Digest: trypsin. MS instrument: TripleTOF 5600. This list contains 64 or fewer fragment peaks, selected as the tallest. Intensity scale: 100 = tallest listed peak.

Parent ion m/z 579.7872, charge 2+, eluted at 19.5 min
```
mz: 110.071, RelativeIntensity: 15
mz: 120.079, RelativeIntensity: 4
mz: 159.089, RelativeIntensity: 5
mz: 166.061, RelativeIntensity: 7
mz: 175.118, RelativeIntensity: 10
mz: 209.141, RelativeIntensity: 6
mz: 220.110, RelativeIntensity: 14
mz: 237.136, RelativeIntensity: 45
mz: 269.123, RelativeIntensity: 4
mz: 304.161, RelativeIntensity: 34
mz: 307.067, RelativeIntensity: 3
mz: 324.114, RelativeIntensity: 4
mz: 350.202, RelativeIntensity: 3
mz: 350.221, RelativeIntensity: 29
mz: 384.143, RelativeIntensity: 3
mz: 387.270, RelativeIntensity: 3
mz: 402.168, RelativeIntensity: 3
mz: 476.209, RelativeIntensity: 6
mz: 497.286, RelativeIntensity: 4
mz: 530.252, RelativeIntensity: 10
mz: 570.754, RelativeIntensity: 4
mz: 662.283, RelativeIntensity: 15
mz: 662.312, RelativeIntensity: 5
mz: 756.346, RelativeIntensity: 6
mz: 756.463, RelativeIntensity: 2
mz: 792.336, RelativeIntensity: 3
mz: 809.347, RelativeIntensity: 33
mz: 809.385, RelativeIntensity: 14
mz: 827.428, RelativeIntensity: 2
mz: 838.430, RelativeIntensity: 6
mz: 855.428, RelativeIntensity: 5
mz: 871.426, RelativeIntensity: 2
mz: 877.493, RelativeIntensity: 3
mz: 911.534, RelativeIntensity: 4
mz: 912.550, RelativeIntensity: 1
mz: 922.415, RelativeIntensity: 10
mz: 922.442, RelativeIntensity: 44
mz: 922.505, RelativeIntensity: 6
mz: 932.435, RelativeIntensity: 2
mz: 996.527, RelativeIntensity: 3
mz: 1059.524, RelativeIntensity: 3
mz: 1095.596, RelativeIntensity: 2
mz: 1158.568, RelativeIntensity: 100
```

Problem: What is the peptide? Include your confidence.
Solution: VHLFWGDER
Conf.: confident, 99%

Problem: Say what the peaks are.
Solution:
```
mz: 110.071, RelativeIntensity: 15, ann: imm H
mz: 120.079, RelativeIntensity: 4, ann: imm F
mz: 159.089, RelativeIntensity: 5, ann: imm W
mz: 166.061, RelativeIntensity: 7, ann: ?
mz: 175.118, RelativeIntensity: 10, ann: y1
mz: 209.141, RelativeIntensity: 6, ann: a2
mz: 220.110, RelativeIntensity: 14, ann: ?
mz: 237.136, RelativeIntensity: 45, ann: b2
mz: 269.123, RelativeIntensity: 4, ann: ?
mz: 304.161, RelativeIntensity: 34, ann: y2
mz: 307.067, RelativeIntensity: 3, ann: ?
mz: 324.114, RelativeIntensity: 4, ann: ?
mz: 350.202, RelativeIntensity: 3, ann: ?
mz: 350.221, RelativeIntensity: 29, ann: b3
mz: 384.143, RelativeIntensity: 3, ann: ?
mz: 387.270, RelativeIntensity: 3, ann: ?
mz: 402.168, RelativeIntensity: 3, ann: y3-NH3
mz: 476.209, RelativeIntensity: 6, ann: y4
mz: 497.286, RelativeIntensity: 4, ann: b4
mz: 530.252, RelativeIntensity: 10, ann: y8²⁺
mz: 570.754, RelativeIntensity: 4, ann: ?
mz: 662.283, RelativeIntensity: 15, ann: y5
mz: 662.312, RelativeIntensity: 5, ann: ?
mz: 756.346, RelativeIntensity: 6, ann: ?
mz: 756.463, RelativeIntensity: 2, ann: ?
mz: 792.336, RelativeIntensity: 3, ann: y6-NH3
mz: 809.347, RelativeIntensity: 33, ann: y6
mz: 809.385, RelativeIntensity: 14, ann: ?
mz: 827.428, RelativeIntensity: 2, ann: a7
mz: 838.430, RelativeIntensity: 6, ann: ?
mz: 855.428, RelativeIntensity: 5, ann: b7
mz: 871.426, RelativeIntensity: 2, ann: ?
mz: 877.493, RelativeIntensity: 3, ann: ?
mz: 911.534, RelativeIntensity: 4, ann: ?
mz: 912.550, RelativeIntensity: 1, ann: ?
mz: 922.415, RelativeIntensity: 10, ann: ?
mz: 922.442, RelativeIntensity: 44, ann: y7
mz: 922.505, RelativeIntensity: 6, ann: ?
mz: 932.435, RelativeIntensity: 2, ann: ?
mz: 996.527, RelativeIntensity: 3, ann: ?
mz: 1059.524, RelativeIntensity: 3, ann: y8
mz: 1095.596, RelativeIntensity: 2, ann: ?
mz: 1158.568, RelativeIntensity: 100, ann: parent
```

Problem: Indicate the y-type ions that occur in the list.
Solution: y1, y2, y4, y5, y6, y7 and y8.

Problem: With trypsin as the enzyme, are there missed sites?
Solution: The peptide contains none.

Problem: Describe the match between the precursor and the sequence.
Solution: Compared with the calculated m/z (579.7882), the error amounts to -1.7 ppm.

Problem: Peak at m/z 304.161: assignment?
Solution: The peak at m/z 304.161 is the ion y2, which here means the last 2 residues (ER), charge 1+.